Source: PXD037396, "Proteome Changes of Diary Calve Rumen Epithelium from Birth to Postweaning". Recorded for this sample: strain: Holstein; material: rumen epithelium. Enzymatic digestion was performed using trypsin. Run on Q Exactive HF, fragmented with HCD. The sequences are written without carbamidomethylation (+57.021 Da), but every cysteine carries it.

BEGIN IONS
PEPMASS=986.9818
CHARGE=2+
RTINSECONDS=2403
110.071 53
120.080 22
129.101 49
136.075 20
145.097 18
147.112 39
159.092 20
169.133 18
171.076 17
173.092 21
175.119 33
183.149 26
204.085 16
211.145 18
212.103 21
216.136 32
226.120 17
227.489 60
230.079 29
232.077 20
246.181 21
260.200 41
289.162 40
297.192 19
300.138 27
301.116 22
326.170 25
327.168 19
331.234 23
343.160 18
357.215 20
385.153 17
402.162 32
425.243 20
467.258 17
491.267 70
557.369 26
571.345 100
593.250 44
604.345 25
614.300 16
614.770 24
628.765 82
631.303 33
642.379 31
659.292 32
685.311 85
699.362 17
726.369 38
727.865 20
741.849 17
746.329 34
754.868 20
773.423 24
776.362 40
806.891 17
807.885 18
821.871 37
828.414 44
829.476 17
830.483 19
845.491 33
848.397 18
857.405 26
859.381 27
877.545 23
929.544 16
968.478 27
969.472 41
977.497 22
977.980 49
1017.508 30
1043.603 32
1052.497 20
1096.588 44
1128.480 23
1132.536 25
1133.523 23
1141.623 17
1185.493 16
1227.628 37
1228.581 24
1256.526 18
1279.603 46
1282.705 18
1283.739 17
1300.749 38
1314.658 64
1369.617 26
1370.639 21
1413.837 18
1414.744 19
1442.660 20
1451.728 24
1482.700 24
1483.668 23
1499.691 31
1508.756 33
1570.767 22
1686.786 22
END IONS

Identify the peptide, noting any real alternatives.
MSVFGHSMGGHGALICALK
Match confidence: confident, 99%

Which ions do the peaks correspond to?
110.071,imm(H)
120.080,imm(F)
129.101,y1-H2O+
147.112,y1+
260.200,y2+
300.138,b3-H2O+
331.234,y3+
491.267,y4+
593.250,b12++
604.345,y5+
628.765,b13++
631.303,a6+
659.292,b6+
685.311,b14++
726.369,y14++
741.849,b15++
746.329,b7+
754.868,y15++
821.871,b16++
828.414,y16++
845.491,y8+
848.397,b17-H2O++
977.980,p-H2O++
1096.588,y11+
1128.480,b11+
1185.493,b12+
1227.628,y12+
1256.526,b13+
1314.658,y13+
1369.617,b14+
1451.728,y14+
1482.700,b15+
1508.756,y15+
Likely co-fragmented peptide: TANDAGYFDNEMAPVEVK (2+, m/z 985.94): b2+ 173.092, y2+ 246.181, b4+ 402.162, y5+ 571.345, y6+ 642.379, y7+ 773.423